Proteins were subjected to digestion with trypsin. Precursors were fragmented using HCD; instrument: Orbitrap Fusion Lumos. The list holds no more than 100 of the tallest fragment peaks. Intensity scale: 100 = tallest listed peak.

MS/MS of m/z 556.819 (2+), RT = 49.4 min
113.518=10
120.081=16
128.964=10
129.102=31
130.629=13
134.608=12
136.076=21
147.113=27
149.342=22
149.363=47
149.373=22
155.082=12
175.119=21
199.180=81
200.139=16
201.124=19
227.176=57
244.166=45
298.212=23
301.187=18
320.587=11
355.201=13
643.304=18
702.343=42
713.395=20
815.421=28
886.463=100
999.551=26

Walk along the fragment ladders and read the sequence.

Precursor at m/z 556.819 and 2+, hence neutral mass 1111.623 Da.

y ladder, read from the C-terminal end, beginning with water plus a proton (19.018):
y1 147.113: +128.095 = K
y2 244.166: +97.053 = P
y? 702.343: +458.177 = residues left unassigned
y? 815.421: +113.078 = L/I
y? 886.463: +71.042 = A
y? 999.551: +113.088 = L/I
Beyond the last y ion, up to the whole peptide (MH+): 113.08 = L/I

b ladder (N-terminus first), start = proton (1.007):
b2 227.176: +226.169 = tentatively L/I + L/I
b3 298.212: +71.036 = A

Sequence with mass gaps: LLAL{458.177}PK. Leu and Ile weigh the same, so both are written L.

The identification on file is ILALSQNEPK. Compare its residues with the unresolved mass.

SQNE weighs 458.176, for the gap of 458.177.
The whole peptide comes to 1111.624 Da, against 1111.623 measured.

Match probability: 99%
Peak annotations:
ion	m/z
y1-18	129.102
y1	147.113
a2	199.180
internal LS	201.124
b2	227.176
y2	244.166
b3	298.212
y3-18	355.201
y6	702.343
y7	815.421
y8	886.463
y9	999.551